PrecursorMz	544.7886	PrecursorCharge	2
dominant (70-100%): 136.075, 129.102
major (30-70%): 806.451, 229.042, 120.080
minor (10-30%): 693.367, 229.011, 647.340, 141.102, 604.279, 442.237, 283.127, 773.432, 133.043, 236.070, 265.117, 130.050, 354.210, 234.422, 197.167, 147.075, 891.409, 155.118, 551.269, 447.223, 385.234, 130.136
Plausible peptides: {"KNQAPPGLYT": "very likely"}
Mods: none
Precursor mass error: -3.3 ppm
Matched intensity: 38%
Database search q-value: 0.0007
Taxon: Homo sapiens
Peak identities: 136.075 = immonium Y; 806.451 = b8; 693.367 = b7; 647.340 = y6; 442.237 = b4; 283.127 = y2; 265.117 = y2-H2O

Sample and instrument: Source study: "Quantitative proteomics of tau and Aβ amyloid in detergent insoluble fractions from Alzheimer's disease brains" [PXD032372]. Sample from Homo sapiens. Sample details: material: frontal cortex; clinical group: Alzheimer's disease. Proteins were digested with Lys-N. The mass spectrometer used was Orbitrap Eclipse, with HCD as the fragmentation method.